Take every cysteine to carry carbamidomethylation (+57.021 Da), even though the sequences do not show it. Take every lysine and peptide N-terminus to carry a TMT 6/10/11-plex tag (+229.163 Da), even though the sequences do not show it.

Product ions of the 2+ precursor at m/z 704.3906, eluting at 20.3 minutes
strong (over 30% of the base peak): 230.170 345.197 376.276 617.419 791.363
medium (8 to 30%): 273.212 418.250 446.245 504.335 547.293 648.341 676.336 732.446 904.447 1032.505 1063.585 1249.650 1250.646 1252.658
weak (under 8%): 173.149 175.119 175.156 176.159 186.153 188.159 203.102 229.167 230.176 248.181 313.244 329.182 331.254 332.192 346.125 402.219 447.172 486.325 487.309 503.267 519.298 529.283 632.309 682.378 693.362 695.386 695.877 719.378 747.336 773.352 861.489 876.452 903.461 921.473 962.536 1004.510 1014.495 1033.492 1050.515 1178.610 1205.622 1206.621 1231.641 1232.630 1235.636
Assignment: DTTEDLQK
Confidence in the match: 99%
Competing matches: nothing close
Modifications: only the fixed ones; Molecular formula: C54[13C]8H104N12[15N]2O22; Monoisotopic mass: 1406.7659 Da; Intensity explained: 73%; Protein match: GOLD domain-containing protein (Tmed8, A0ABK0M1P8); Organism: Rattus norvegicus; Order not fixed by the main ion series: none
Ions assigned: y1 376.276; y2 504.335; y3 617.419; y4 732.446; y5 861.489; y6 962.536; y7 1063.585; b1 345.197; b2 446.245; b3 547.293; b4 676.336; b5 791.363; b6 904.447; b7 1032.505; y2-H2O 486.325; y2-NH3 487.309; b3-H2O 529.283; b5-H2O 773.352; b7-H2O 1014.495; a2 418.250; a3 519.298; a4 648.341; a6 876.452; a7 1004.510; parent-H2O^2 695.386; parent-NH3^2 695.877; internal TT 203.102; internal TED 346.125; internal TTED 447.172; tag ion 230.170

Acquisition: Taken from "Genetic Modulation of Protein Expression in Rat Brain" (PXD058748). Derived from Rattus norvegicus. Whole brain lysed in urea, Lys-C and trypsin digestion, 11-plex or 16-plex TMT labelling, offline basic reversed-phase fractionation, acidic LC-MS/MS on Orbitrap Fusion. Digest: trypsin. Fragmentation by HCD; spectra measured on Orbitrap Fusion.